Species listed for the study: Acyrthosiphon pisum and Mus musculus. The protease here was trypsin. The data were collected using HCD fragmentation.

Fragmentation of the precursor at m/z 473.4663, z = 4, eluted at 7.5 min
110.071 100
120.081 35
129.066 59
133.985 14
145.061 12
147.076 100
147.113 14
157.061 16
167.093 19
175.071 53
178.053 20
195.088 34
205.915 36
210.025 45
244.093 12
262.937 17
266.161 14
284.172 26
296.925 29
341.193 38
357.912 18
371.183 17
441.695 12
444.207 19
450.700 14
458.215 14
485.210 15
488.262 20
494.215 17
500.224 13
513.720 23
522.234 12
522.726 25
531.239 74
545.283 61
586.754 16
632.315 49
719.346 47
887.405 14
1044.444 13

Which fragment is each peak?
147.113 = y1 +K | 284.172 = y2 +H | 341.193 = y3 +G | 488.262 = y4 +F | 545.283 = y5 +G | 632.315 = y6 +S | 719.346 = y7 +S | 175.071 = b2 +SS | 450.700 = b10^2 | 494.215 = b11^2 +S | 1044.444 = b12 +G | 522.726 = b12^2 | 586.754 = b13^2 +Q | 266.161 = y2-H2O | 887.405 = y9-NH3 | 444.207 = y9-NH3^2 | 157.061 = b2-H2O | 244.093 = b3-H2O | 441.695 = b10-H2O^2 | 485.210 = b11-H2O^2 | 513.720 = b12-H2O^2 | 147.076 = a2 | 145.061 = internal SG | 167.093 = internal HG-CO | 195.088 = internal HG | 110.071 = immonium H | 120.081 = immonium F

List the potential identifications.
SSSSGRHGSGSGQSSGFGHK
Probability correct: 0.99

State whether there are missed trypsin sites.
Missed after R6; count 1.

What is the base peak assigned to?
The peak at m/z 147.076 is the ion a2, which here means the first 2 residues (SS), charge 1+, minus CO.

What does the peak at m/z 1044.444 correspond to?
m/z 1044.444: b12, the first 12 residues (SSSSGRHGSGSG), charge 1+.